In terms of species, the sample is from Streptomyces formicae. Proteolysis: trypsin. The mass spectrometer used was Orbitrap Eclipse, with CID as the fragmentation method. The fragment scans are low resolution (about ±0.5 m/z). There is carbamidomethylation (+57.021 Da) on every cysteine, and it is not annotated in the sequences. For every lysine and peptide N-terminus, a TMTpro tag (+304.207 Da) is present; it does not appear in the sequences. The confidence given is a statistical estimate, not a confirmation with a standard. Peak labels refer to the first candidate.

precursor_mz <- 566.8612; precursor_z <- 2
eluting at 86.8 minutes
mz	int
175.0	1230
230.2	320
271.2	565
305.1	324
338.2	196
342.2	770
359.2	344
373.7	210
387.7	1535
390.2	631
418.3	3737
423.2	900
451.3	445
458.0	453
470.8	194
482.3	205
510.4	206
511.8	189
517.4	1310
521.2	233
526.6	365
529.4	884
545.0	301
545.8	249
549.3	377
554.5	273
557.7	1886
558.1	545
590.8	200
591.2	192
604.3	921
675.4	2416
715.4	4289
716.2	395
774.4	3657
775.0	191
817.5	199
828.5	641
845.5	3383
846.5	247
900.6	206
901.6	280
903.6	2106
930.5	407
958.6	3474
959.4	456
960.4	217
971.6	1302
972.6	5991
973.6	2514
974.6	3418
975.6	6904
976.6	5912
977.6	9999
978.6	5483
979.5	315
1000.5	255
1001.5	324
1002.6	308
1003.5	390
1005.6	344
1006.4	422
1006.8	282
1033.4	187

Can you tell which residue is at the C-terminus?
Residue: arginine (R).

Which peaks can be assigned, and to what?
175.0 [y1 +R] | 359.2 [y3 +AL] | 529.4 [y5 +AV] | 715.4 [y6 +W] | 418.3 [b1 +L] | 604.3 [b2 +W] | 675.4 [b3 +A] | 774.4 [b4 +V] | 845.5 [b5 +A] | 958.6 [b6 +L] | 271.2 [y2-NH3] | 342.2 [y3-NH3] | 390.2 [a1] | 557.7 [precursor-H2O^2] | 846.5 [b5 iso1] | 959.4 [b6 iso1]

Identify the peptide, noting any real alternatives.
LWAVALR
Confidence in the match: 99%

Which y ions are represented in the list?
y1, y3, y5 and y6.

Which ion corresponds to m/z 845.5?
That peak, m/z 845.5, is b5: the first 5 residues (LWAVA), charge 1+.

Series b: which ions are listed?
b1, b2, b3, b4, b5 and b6.

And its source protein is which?
RNA polymerase sigma-70 factor (KY5_4051, A0A291QBI9), residues 37 to 43; number of other genes with the same peptide: 1.